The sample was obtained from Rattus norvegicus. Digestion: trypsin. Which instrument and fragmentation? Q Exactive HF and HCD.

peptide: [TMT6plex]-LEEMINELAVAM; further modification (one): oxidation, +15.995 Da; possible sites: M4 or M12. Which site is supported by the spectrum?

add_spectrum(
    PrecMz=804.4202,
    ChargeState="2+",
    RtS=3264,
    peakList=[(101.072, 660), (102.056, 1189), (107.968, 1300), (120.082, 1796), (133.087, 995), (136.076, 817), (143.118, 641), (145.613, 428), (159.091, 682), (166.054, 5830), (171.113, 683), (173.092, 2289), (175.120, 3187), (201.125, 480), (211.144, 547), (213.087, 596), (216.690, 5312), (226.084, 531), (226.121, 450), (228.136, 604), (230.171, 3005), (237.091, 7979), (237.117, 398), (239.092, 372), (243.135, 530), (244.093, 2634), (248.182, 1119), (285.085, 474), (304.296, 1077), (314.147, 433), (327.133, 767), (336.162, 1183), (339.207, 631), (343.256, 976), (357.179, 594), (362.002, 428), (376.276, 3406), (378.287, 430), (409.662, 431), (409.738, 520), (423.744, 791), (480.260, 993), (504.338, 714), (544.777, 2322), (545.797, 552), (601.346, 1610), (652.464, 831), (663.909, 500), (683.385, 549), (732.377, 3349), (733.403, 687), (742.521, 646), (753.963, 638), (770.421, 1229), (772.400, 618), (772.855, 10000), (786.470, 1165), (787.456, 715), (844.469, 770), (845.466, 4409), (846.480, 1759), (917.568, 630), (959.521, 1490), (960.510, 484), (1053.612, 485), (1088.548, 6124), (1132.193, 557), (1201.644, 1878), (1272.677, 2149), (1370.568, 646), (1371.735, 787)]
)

There is a fit between y_1 at 166.054, y_2 at 237.091 and b_7 at 1088.548 and M12, and none between y_1 at 166.054, y_2 at 237.091 and b_7 at 1088.548 and M4. Site: M12. Peptide: [TMT6plex]-LEEMINELAVAM[Oxidation].

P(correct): 0.99
What each peak is: 102.056 imm. E, 166.054 y_1, 173.092 y_2-CH4SO, 230.171 tag ion, 237.091 y_2, 336.162 y_3, 343.256 b_1, 357.179 internal-INE, 601.346 b_3, 732.377 b_4, 845.466 b_5, 959.521 b_6, 1088.548 b_7, 1201.644 b_8, 1272.677 b_9, 1371.735 b_10